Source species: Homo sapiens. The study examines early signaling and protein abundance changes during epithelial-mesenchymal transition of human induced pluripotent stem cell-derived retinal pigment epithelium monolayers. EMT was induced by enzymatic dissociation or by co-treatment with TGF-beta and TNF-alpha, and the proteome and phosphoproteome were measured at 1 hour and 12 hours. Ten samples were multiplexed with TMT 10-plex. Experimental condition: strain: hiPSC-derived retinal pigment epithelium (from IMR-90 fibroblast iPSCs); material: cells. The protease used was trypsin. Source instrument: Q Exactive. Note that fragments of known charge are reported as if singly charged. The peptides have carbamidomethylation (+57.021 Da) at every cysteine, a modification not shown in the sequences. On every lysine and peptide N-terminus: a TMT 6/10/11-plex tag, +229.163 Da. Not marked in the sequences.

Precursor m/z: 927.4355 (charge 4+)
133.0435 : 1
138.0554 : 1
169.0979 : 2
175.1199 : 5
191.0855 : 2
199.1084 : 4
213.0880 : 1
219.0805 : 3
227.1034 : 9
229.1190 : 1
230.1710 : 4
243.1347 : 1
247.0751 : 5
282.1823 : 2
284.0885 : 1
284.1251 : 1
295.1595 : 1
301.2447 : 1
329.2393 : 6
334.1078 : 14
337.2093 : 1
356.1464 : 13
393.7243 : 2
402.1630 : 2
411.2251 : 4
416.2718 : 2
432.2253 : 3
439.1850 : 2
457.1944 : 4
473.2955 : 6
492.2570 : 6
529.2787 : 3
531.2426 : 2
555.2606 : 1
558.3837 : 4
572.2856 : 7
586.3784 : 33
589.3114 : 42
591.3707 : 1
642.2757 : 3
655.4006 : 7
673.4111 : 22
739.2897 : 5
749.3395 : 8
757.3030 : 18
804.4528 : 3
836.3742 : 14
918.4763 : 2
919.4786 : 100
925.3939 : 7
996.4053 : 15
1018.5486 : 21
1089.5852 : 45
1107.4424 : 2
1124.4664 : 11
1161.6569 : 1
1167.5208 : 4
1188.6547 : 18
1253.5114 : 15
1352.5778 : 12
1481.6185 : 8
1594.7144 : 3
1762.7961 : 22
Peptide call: VSGISMDVAVPEETGQDPALEVEQCSCPPGYR
Confidence in the match: 0.99
Chemical formula: C153[13C]4H249N40[15N]O56S3
Precursor error: -0.9 ppm
Backbone bonds with an ion: 22 of 31
Protein's organism: Homo sapiens
Fragment annotation:
y1 +R: 175.12
y4 +PGY: 492.26
y5 +P: 589.31
y5²⁺: 295.16
y6 +C: 749.34
y7 +S: 836.37
y8 +C: 996.41
y9 +Q: 1124.47
y10 +E: 1253.51
y11 +V: 1352.58
y12 +E: 1481.62
y13 +L: 1594.71
y15 +PA: 1762.80
b1 +V: 329.24
b2 +S: 416.27
b3 +G: 473.30
b4 +I: 586.38
b5 +S: 673.41
b6 +M: 804.45
b7 +D: 919.48
b8 +V: 1018.55
b9 +A: 1089.59
b10 +V: 1188.65
y5-NH3: 572.29
y9-NH3: 1107.44
b5-H2O: 655.40
a1: 301.24
a4: 558.38
int PA: 169.10
int SM-CO: 191.09
int PE-CO: 199.11
int DP: 213.09
int SM: 219.08
int PE: 227.10
int EV: 229.12
int LE: 243.13
int MD: 247.08
int PAL: 282.18
int DPA: 284.13
int SMD: 334.11
int PEE: 356.15
int TGQD: 402.16
int PALE: 411.23
int PEET: 457.19
int PEETGQ: 642.28
immonium C(cam): 133.04
tag ion: 230.17